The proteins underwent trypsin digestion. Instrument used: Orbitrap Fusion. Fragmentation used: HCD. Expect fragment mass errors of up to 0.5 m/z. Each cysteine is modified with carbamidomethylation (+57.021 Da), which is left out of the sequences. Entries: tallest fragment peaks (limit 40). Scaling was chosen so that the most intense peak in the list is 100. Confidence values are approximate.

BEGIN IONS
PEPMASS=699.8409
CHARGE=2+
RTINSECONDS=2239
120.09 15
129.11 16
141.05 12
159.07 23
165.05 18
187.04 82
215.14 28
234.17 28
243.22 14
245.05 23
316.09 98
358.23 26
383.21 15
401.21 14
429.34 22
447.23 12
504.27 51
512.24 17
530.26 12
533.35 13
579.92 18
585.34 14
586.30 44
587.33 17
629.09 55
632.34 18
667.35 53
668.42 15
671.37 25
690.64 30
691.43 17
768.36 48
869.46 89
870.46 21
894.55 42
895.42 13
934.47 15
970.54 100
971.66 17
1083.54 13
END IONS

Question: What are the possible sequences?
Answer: ADELTTTYGNVSK 99%

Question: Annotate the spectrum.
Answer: 234.17 y2, 447.23 y4, 504.27 y5, 667.35 y6, 768.36 y7, 869.46 y8, 970.54 y9, 1083.54 y10, 187.04 b2, 316.09 b3, 530.26 b5, 895.42 b8, 129.11 y1-H2O, 533.35 y10-H2O 2+, 512.24 b5-H2O, 934.47 b9-H2O, 159.07 a2, 401.21 a4, 429.34 b4 or y4-H2O, 668.42 y6 M+1, 870.46 y8 M+1, 971.66 y9 M+1

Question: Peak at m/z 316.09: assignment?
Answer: The identity of the m/z 316.09 peak is b3: the first 3 residues (ADE), charge 1+.

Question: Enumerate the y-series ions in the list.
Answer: y2, y4, y5, y6, y7, y8, y9 and y10.

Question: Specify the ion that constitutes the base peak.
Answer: m/z 970.54 represents y9, namely the last 9 residues (TTTYGNVSK), charge 1+.